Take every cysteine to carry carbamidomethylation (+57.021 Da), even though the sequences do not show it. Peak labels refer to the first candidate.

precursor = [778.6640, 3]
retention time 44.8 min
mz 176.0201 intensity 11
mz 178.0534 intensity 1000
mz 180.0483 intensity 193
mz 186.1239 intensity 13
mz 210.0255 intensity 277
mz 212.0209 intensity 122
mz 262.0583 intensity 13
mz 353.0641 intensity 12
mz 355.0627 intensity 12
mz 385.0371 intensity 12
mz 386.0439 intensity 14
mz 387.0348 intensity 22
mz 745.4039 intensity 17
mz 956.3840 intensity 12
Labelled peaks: 745.40 [y7]; 956.38 [b9]
Ranked matches:
1. TCHLGSDGQPTCDCPPGYVGR (prob. 0.60)

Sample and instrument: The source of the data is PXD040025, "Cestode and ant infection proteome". Sample: Temnothorax nylanderi. The study asks how the cestode Anomotaenia brevis changes its ant intermediate host Temnothorax nylanderi, which lives longer and changes behaviour and colour when infected. Haemolymph proteomes of infected ants and uninfected ants were compared to find parasite-secreted proteins and shifts in host proteins. Protease for the digest: trypsin. Fragmentation: HCD; instrument: Q Exactive HF.